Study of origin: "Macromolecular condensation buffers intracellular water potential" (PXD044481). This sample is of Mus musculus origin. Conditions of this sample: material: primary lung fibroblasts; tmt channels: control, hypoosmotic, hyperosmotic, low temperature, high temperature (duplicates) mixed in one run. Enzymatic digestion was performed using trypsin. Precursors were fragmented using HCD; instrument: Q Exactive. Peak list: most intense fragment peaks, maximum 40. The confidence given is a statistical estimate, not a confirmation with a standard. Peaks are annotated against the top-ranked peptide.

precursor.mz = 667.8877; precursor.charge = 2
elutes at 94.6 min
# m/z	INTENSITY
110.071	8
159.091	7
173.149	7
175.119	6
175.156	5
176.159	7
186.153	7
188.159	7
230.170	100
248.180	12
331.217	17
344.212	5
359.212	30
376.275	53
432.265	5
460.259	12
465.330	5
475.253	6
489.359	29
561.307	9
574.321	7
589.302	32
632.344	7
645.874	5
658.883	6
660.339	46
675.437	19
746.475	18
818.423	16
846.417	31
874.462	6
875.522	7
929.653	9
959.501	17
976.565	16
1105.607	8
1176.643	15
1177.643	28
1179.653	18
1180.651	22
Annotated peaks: 159.091 imm. W, 230.170 tag ion, 331.217 a1+, 359.212 b1+, 376.275 y1+, 432.265 a2+, 460.259 b2+, 489.359 y2+, 561.307 a3+, 589.302 b3+, 632.344 a4+, 658.883 precursor-H2O++, 660.339 b4+, 675.437 y3+, 746.475 y4+, 818.423 a5+, 846.417 b5+, 875.522 y5+, 959.501 b6+, 976.565 y6+
Top candidate: [TMT6plex]-ETEAWLK[TMT6plex] (0.99)
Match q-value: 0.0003 | From protein: Nesprin-2 (Syne2, Q6ZWQ0) | Residues: 396-402 | Observed mass: 1333.761 Da | Residues the ladder does not order: none